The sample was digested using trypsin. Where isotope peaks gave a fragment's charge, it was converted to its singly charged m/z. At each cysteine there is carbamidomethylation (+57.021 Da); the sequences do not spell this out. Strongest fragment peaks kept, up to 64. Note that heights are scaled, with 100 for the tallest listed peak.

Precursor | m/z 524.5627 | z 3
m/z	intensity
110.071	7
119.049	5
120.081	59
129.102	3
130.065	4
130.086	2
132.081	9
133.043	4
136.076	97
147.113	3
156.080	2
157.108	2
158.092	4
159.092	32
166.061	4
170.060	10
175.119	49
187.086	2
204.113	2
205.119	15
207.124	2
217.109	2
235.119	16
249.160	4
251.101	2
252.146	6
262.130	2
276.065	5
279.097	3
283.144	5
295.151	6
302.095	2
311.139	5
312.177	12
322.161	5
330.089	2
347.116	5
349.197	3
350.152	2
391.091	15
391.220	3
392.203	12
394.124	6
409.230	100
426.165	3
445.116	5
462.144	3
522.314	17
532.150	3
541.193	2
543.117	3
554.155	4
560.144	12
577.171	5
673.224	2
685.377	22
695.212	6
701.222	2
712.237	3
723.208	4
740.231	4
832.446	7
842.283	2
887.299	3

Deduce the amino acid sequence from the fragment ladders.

The precursor has m/z 524.5627 and charge 3+, which gives a neutral mass of 1570.666 Da.

y ions in order from the C-terminus, measured from water plus a proton (19.018):
y1 175.119: +156.101 = R
y2 312.177: +137.058 = H
y3 409.230: +97.053 = P
y4 522.314: +113.084 = L/I
y5 685.377: +163.063 = Y
y6 832.446: +147.069 = F
Step from the last y ion to MH+: 739.23 = an unread stretch

b series, N-terminal residue first, counted from a proton (1.007):
b2 347.116: +346.109 = a gap that could be C(+57.02) + W
b3 462.144: +115.028 = D
b4 577.171: +115.027 = D
b5 740.231: +163.060 = Y
b6 887.299: +147.068 = F

So far the sequence reads [346.109]DDYFYLPHR, with masses in place of the unread parts. L is written for L/I.

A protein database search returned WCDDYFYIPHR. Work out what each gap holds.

Gap 346.109 -> WC[Carbamidomethyl] (346.110)
The peptide's calculated mass is 1570.666 Da.

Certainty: 99%
Fragment matches:
175.119 y1 +R
312.177 y2 +H
409.230 y3 +P
205.119 y3(2+)
522.314 y4 +I
685.377 y5 +Y
832.446 y6 +F
347.116 b2 +WC
462.144 b3 +D
577.171 b4 +D
740.231 b5 +Y
887.299 b6 +F
157.108 y1-H2O
158.092 y1-NH3
295.151 y2-NH3
391.220 y3-H2O
392.203 y3-NH3
712.237 a5
207.124 int PH-CO
235.119 int PH
251.101 int DY-CO
276.065 int CD
279.097 int DY
283.144 int YF-CO
311.139 int YF
391.091 int CDD
394.124 int DDY
426.165 int DYF
541.193 int DDYF
554.155 int CDDY
110.071 imm H
120.081 imm F
133.043 imm C(cam)
136.076 imm Y
159.092 imm W